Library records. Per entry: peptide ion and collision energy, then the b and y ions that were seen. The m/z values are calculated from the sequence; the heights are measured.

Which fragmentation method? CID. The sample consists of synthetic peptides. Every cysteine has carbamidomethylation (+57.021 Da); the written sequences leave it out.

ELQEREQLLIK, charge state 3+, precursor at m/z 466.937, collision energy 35
147.113,11 (y1);
243.134,4 (b2);
260.197,13 (y2);
307.715,2 (y5(2+));
372.237,1 (y6(2+));
373.281,20 (y3);
393.193,5 (b6(2+));
450.287,80 (y7(2+));
457.222,14 (b7(2+));
486.365,27 (y4);
514.809,100 (y8(2+));
570.306,17 (b9(2+));
578.838,42 (y9(2+));
614.424,14 (y5);
743.466,8 (y6)

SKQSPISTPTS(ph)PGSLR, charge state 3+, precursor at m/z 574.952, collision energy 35
216.134,4 (b2);
265.158,6 (y5(2+));
288.203,2 (y2);
321.184,3 (b6(2+));
344.193,2 (b3);
364.701,1 (b7(2+));
375.235,2 (y3);
399.181,3 (y7(2+));
415.224,7 (b8(2+));
431.225,10 (b4);
432.257,4 (y4);
447.708,100 (y8(2+));
463.751,1 (b9(2+));
498.232,31 (y9(2+));
514.275,5 (b10(2+));
528.278,3 (b5);
529.309,17 (y5);
541.748,15 (y10(2+));
597.774,2 (b11(2+));
598.290,5 (y11(2+));
641.362,27 (b6);
646.816,20 (y12(2+));
690.332,3 (y13(2+));
696.308,5 (y6);
718.327,1 (b14(2+));
728.394,12 (b7);
754.361,2 (y14(2+));
797.355,4 (y7);
829.441,27 (b8);
894.408,22 (y8);
995.456,1 (y9);
1082.488,2 (y10)

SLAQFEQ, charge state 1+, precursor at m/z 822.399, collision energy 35
272.160,2 (b3);
276.119,5 (y2);
400.219,14 (b4);
423.187,27 (y3);
547.287,61 (b5);
551.246,25 (y4);
622.283,45 (y5);
676.330,100 (b6)

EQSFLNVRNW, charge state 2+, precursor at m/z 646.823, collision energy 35
205.097,9 (y1);
258.108,5 (b2);
319.140,14 (y2);
345.140,2 (b3);
401.222,1 (y6(2+));
474.756,44 (y7(2+));
475.241,100 (y3);
487.756,2 (b8(2+));
492.209,2 (b4);
518.272,12 (y8(2+));
544.778,18 (b9(2+));
574.310,41 (y4);
582.301,3 (y9(2+));
605.293,8 (b5);
688.353,76 (y5);
719.336,3 (b6);
801.437,65 (y6);
818.404,7 (b7);
948.505,13 (y7);
974.505,9 (b8);
1035.537,25 (y8);
1088.548,17 (b9)

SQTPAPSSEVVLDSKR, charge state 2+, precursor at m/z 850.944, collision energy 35
317.146,4 (b3);
390.246,9 (y3);
485.235,3 (b5);
505.273,6 (y4);
560.304,1 (y10(2+));
608.830,41 (y11(2+));
618.357,9 (y5);
644.349,6 (y12(2+));
692.875,100 (y13(2+));
717.425,9 (y6);
743.399,47 (y14(2+));
763.888,1 (b15(2+));
807.428,6 (y15(2+));
816.494,7 (y7);
945.536,3 (y8);
984.463,2 (b10);
1032.568,4 (y9);
1083.532,3 (b11);
1119.600,2 (y10);
1196.616,2 (b12);
1216.653,41 (y11);
1287.690,4 (y12);
1311.643,8 (b13);
1384.743,31 (y13);
1485.791,3 (y14);
1526.770,2 (b15)

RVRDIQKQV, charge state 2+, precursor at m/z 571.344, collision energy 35
246.145,6 (y2);
256.177,7 (b2);
264.156,4 (b4(2+));
374.240,30 (y3);
384.727,3 (b6(2+));
412.278,20 (b3);
448.775,91 (b7(2+));
493.293,19 (y8(2+));
502.298,4 (y4);
512.804,52 (b8(2+));
527.305,100 (b4);
615.382,90 (y5);
640.389,4 (b5);
730.409,7 (y6);
768.448,7 (b6);
886.510,3 (y7);
896.542,4 (b7);
985.579,3 (y8)

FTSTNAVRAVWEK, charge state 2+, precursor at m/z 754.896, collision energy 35
249.123,4 (b2);
276.155,9 (y2);
439.230,3 (b8(2+));
444.259,3 (y7(2+));
462.235,39 (y3);
474.749,3 (b9(2+));
479.777,1 (y8(2+));
524.283,3 (b10(2+));
536.799,3 (y9(2+));
551.246,2 (b5);
561.303,9 (y4);
587.322,15 (y10(2+));
617.322,7 (b11(2+));
622.283,12 (b6);
630.838,52 (y11(2+));
632.340,21 (y5);
681.362,35 (y12(2+));
721.352,3 (b7);
788.441,26 (y6);
877.453,21 (b8);
887.510,23 (y7);
948.490,17 (b9);
958.547,16 (y8);
1047.558,100 (b10);
1072.590,18 (y9);
1173.637,8 (y10);
1233.637,51 (b11);
1260.670,17 (y11);
1361.717,3 (y12);
1362.680,44 (b12)

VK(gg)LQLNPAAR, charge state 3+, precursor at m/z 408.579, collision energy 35
175.119,5 (y1);
207.627,34 (y4(2+));
228.152,10 (b3(2+));
246.156,4 (y2);
264.648,12 (y5(2+));
292.182,3 (b4(2+));
317.193,9 (y3);
321.190,6 (y6(2+));
342.214,7 (b2);
348.724,30 (b5(2+));
414.246,100 (y4);
441.761,7 (y8(2+));
454.272,4 (b7(2+));
455.298,3 (b3);
489.790,1 (b8(2+));
528.289,13 (y5);
583.356,21 (b4);
641.373,2 (y6);
696.440,10 (b5);
810.483,8 (b6)

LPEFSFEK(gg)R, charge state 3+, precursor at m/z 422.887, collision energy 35
175.119,2 (y1);
209.132,2 (y2(2+));
211.144,2 (b2);
273.653,2 (y3(2+));
340.187,1 (b3);
347.188,8 (y4(2+));
390.704,2 (y5(2+));
417.257,11 (y2);
464.238,2 (y6(2+));
487.255,2 (b4);
528.759,5 (y7(2+));
546.299,11 (y3);
546.772,3 (b8(2+));
574.287,7 (b5);
577.285,100 (y8(2+));
693.368,2 (y4);
721.356,3 (b6)

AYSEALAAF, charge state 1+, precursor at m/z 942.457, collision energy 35
421.245,1 (y4);
451.182,1 (b4);
492.282,2 (y5);
522.219,3 (b5);
621.324,1 (y6);
635.304,13 (b6);
706.341,53 (b7);
708.356,5 (y7);
777.378,100 (b8)

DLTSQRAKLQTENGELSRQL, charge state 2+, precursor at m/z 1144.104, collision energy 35
503.294,1 (y4);
616.378,5 (y5);
701.358,3 (b6);
802.442,3 (y7);
871.979,2 (y15(2+));
900.490,4 (b8);
916.485,10 (y8);
936.008,2 (y16(2+));
979.524,2 (y17(2+));
1013.574,3 (b9);
1014.527,10 (b18(2+));
1030.048,12 (y18(2+));
1045.527,2 (y9);
1078.556,22 (b19(2+));
1086.590,100 (y19(2+));
1274.634,3 (y11);
1371.723,7 (b12);
1387.718,3 (y12);
1485.766,1 (b13);
1515.812,2 (y13);
1586.850,4 (y14);
1671.830,3 (b15)

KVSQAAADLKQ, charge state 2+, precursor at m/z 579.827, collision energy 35
228.171,4 (b2);
257.653,4 (b5(2+));
275.171,10 (y2);
315.203,4 (b3);
323.182,2 (y6(2+));
328.690,8 (b7(2+));
358.701,4 (y7(2+));
386.203,2 (b8(2+));
388.255,47 (y3);
422.730,1 (y8(2+));
443.261,4 (b4);
466.246,4 (y9(2+));
503.282,11 (y4);
506.793,26 (b10(2+));
514.298,14 (b5);
515.780,17 (y10(2+));
574.320,4 (y5);
585.336,5 (b6);
645.357,13 (y6);
656.373,13 (b7);
716.394,8 (y7);
771.400,100 (b8);
844.452,3 (y8);
884.484,72 (b9);
931.484,24 (y9);
1012.579,59 (b10);
1030.553,11 (y10)

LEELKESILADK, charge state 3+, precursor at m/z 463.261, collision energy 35
147.113,2 (y1);
223.634,3 (y4(2+));
243.134,28 (b2);
262.140,1 (y2);
280.176,1 (y5(2+));
333.177,15 (y3);
371.703,2 (b6(2+));
372.177,7 (b3);
415.219,3 (b7(2+));
446.261,37 (y4);
452.261,4 (y8(2+));
471.761,1 (b8(2+));
485.261,5 (b4);
508.803,15 (y9(2+));
528.303,3 (b9(2+));
559.345,4 (y5);
573.324,100 (y10(2+));
613.356,2 (b5);
621.335,1 (b11(2+));
637.846,46 (y11(2+));
646.377,4 (y6);
775.420,2 (y7);
829.430,5 (b7);
942.514,4 (b8)